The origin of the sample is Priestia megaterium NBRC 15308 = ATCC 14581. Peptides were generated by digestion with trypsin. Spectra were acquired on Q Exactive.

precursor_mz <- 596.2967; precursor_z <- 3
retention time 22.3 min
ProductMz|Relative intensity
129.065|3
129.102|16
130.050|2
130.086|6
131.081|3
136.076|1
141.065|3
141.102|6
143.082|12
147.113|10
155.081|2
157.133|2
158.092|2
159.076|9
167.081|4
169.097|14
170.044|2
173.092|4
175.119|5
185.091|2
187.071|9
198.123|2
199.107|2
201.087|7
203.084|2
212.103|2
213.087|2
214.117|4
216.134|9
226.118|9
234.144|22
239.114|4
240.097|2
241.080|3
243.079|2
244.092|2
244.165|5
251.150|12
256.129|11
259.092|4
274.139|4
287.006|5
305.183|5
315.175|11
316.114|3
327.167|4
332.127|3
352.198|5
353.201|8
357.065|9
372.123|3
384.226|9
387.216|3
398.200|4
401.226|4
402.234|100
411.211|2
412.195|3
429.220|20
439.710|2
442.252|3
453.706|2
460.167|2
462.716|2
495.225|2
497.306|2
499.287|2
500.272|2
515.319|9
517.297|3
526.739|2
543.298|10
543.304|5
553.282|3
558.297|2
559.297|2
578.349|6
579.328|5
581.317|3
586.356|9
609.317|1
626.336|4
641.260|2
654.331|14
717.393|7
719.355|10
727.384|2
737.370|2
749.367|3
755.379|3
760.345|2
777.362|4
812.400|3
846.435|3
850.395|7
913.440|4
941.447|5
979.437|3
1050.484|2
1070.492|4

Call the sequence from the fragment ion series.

From precursor m/z 596.2967 and charge 3+, the neutral mass comes to 1785.868 Da.

From the C-terminus, the y series, with water plus one proton (19.018) as its origin:
y1 147.113: +128.095 = K
y2 234.144: +87.031 = S
y3 305.183: +71.039 = A
y4 402.234: +97.051 = P
y5 515.319: +113.085 = L/I
y6 586.356: +71.037 = A
y7 717.393: +131.037 = M
y8 846.435: +129.042 = E
Delta mass, final y ion to intact peptide (MH+): 940.44 = a gap (residues unknown)

From a start of one proton (1.007), the b ions read from the N-terminal end:
b2 159.076: +158.069 = a gap that may be A + S, or G + T (this step gives no order)
b3 315.175: +156.099 = R
b4 429.220: +114.045 = N
b6 654.331: +225.111 = a gap that may be P + Q (this step gives no order)
b7 755.379: +101.048 = T
b8 812.400: +57.021 = G
b9 941.447: +129.047 = E
b10 1070.492: +129.045 = E

Result: [gap 158.069]RN[gap 225.111]TGEEMALPASK, incomplete where a mass is shown. Leu and Ile weigh the same, so both are written L.

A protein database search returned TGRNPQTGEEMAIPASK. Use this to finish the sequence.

158.069 = TG (calculated 158.069)
225.111 = PQ (calculated 225.111)
Calculated mass 1785.868 Da; observed 1785.868 Da.

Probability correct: 0.99
Identified fragments:
y1-H2O: 129.10
y1-NH3: 130.09
a2: 131.08
b2-H2O: 141.07
int(PA-CO): 141.10
y1: 147.11
b3++: 158.09
b2: 159.08
int(PA): 169.10
int(GE): 187.07
int(PQ-CO): 198.12
int(MA): 203.08
int(NP): 212.10
y2-H2O: 216.13
int(PQ): 226.12
y2: 234.14
int(EE-H2O): 241.08
int(PAS): 256.13
int(EE): 259.09
y3: 305.18
b3: 315.18
int(GEE): 316.11
int(PQT): 327.17
int(EMA): 332.13
y4-H2O: 384.23
a4: 401.23
y4: 402.23
b4-H2O: 411.21
b4-NH3: 412.20
b4: 429.22
b9-NH3++: 462.72
y5-H2O: 497.31
y5: 515.32
b10-H2O++: 526.74
y6: 586.36
a6: 626.34
b6: 654.33
y7: 717.39
a7: 727.38
b7-H2O: 737.37
b7: 755.38
b8: 812.40
y8: 846.44
b9: 941.45
b10: 1070.49
Probable co-eluting peptide: AAAEMSDQELK (2+), giving b2 143.08, b3 214.12, y4 517.30, y6 719.36, y7 850.40, y8 979.44